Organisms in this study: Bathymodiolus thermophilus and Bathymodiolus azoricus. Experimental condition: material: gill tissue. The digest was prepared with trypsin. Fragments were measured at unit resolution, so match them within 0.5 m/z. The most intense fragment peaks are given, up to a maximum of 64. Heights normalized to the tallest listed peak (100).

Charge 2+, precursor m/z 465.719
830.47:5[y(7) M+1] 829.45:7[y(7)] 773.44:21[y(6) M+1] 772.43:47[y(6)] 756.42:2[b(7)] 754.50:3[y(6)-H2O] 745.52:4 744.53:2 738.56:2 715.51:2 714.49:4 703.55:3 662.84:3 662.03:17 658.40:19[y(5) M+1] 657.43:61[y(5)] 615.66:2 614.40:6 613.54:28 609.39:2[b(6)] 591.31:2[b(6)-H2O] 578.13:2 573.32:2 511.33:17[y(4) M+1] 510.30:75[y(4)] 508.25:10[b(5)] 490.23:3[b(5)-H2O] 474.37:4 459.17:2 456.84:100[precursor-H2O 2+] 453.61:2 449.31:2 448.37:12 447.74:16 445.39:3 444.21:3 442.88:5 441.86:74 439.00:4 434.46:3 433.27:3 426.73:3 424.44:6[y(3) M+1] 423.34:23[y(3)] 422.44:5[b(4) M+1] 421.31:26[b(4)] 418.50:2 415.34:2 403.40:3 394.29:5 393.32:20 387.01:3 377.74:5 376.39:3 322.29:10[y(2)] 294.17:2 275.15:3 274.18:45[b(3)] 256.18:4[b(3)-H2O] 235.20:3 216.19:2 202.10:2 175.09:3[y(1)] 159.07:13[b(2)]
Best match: TGDFSTFR (confident, 99%)
Mods: none; Calculated monoisotopic mass: 929.4243 Da; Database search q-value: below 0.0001; Measured neutral mass: 929.423 Da; Order taken from the database: none